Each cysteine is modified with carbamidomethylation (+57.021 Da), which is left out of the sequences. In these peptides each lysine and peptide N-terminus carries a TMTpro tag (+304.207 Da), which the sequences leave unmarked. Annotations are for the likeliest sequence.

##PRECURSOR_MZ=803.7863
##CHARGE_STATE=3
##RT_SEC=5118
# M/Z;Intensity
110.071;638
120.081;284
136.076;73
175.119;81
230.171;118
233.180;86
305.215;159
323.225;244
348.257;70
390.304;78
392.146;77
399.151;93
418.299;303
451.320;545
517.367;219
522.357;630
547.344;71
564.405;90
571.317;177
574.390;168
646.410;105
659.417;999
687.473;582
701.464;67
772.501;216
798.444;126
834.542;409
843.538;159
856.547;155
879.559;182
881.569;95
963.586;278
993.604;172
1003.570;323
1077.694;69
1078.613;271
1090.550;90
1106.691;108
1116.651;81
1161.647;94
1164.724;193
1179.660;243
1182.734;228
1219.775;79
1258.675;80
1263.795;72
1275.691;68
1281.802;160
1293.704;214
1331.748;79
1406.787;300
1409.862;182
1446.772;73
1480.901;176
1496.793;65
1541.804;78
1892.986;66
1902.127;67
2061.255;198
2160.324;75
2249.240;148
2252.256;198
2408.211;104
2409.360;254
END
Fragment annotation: 451.320: y1, 522.357: y2, 659.417: y3, 772.501: y4, 843.538: y5, 1003.570: y6, 1116.651: y7, 1331.748: y9, 1446.772: y10, 1892.986: y14, 418.299: b1, 517.367: b2, 574.390: b3, 687.473: b4, 834.542: b5, 963.586: b6, 1078.613: b7, 1179.660: b8, 1293.704: b9, 1406.787: b10, 1161.647: b8-H2O, 1275.691: b9-H2O, 390.304: a1, 2409.360: p, 392.146: int. FED, 110.071: H immonium, 120.081: F immonium, 305.215: cleaved tag
Assignment: LVGLFEDTNLCAIHAK
Confidence: 99%
Modified residues: only the fixed ones | Formula: C96[13C]14H179N23[15N]4O30S | Mass error: -0.5 ppm | Bonds covered: 15 of 15 | Specificity: one end was not made by the enzyme | Order taken from the database: none

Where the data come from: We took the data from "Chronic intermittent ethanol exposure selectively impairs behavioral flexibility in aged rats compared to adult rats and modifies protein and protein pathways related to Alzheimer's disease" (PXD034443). Taxon: Rattus norvegicus. Experimental condition: material: hippocampus; time: aged (70 weeks old at start); tmt mix: ethanol gavage and water gavage rats; fraction: 15. The sample was digested using trypsin. Spectrometer: Q Exactive HF.